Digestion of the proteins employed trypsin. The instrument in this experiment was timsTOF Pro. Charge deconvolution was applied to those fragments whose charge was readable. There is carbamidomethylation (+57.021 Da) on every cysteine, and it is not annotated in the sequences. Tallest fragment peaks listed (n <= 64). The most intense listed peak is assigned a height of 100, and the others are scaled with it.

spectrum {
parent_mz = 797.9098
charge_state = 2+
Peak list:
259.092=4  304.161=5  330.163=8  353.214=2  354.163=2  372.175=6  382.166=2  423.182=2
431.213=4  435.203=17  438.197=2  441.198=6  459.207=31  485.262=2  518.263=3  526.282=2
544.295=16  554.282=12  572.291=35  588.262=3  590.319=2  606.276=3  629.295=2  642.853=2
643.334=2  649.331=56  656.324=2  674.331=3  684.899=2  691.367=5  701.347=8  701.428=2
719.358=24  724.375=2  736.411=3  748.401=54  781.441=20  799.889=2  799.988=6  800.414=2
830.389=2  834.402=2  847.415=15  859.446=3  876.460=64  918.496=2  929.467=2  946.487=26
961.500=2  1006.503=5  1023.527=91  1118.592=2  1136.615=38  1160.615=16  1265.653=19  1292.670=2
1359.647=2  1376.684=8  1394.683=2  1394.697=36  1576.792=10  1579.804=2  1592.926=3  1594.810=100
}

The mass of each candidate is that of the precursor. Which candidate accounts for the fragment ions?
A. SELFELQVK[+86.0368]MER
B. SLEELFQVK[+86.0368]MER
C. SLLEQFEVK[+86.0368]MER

The answer is B, SLEELFQVK[+86.0368]MER. Looking at matched b and y ions, we get 13 for A, 16 for B and 8 for C.

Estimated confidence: 0.90
Annotation: y2 = 304.161, y3 = 435.203, y4 = 649.331, y5 = 748.401, y6 = 876.460, y7 = 1023.527, y8 = 1136.615, y9 = 1265.653, y10 = 1394.697, b3 = 330.163, b4 = 459.207, b5 = 572.291, b6 = 719.358, b7 = 847.415, b8 = 946.487, b9 = 1160.615, y7-NH3 = 1006.503, y8-H2O = 1118.592, y10-H2O = 1376.684, b4-H2O = 441.198, b5-H2O = 554.282, b6-H2O = 701.347, b7-NH3 = 830.389, b8-NH3 = 929.467, a4 = 431.213, a5 = 544.295, a6 = 691.367, a8 = 918.496, precursor = 1594.810, int(EE) = 259.092, int(LEE-H2O) = 354.163, int(LEE) = 372.175, int(LEEL) = 485.262, int(ELFQ) = 518.263